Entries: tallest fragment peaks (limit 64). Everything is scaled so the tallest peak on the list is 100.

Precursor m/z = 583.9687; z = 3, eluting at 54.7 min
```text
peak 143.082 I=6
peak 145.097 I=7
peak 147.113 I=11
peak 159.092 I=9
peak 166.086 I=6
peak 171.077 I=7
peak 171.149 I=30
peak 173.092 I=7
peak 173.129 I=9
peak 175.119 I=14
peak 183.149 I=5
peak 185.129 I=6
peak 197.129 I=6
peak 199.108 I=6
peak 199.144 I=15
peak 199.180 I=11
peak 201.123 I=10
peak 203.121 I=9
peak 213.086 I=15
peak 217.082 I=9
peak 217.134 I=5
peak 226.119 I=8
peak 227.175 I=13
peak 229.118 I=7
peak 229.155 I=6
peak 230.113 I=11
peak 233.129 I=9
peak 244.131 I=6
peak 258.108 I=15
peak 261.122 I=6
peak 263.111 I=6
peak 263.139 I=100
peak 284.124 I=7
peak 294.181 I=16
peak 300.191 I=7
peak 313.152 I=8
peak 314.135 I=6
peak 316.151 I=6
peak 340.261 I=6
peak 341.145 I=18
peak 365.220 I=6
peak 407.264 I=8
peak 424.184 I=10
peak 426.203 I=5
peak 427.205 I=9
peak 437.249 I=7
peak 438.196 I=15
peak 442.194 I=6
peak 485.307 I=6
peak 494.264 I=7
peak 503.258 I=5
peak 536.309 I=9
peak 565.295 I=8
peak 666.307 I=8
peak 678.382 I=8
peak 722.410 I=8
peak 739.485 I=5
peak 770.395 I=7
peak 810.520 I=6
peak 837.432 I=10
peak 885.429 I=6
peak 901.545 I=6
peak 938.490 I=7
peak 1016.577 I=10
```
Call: VVTPDQTATDSVELFK
Est. probability: 99%
Could also be: none in contention
Modifications: none; Chemical formula: C77H124N18O28; Theoretical neutral mass: 1748.8832 Da; Precursor error: +0.6 ppm; Backbone bonds with an ion: 9 of 15; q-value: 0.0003; From protein: Argininosuccinate synthase (MMYC01_202371, A0A175W9J8); Protein's organism: Madurella mycetomatis; Order taken from the database: P4-A8, S11-V12
Labelled peaks: 147.113 = y1, 171.149 = a2, 199.144 = b2, 294.181 = y2, 300.191 = b3, 407.264 = y3, 494.264 = b5-H2O, 536.309 = y4, 722.410 = y6, 837.432 = y7, 938.490 = y8

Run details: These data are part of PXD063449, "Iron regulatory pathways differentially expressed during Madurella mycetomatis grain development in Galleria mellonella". Sample organism: Madurella mycetomatis. Sample details: strain: MM55; material: mycelia; treatment: iron limitation; time: 7 days; medium: iron-deplete yeast nitrogen base with glucose and glutamine, pH 6.5; extract: SDS lysate, FASP tryptic digest. Digestion: trypsin. Instrument used: Q Exactive. Fragmentation used: HCD.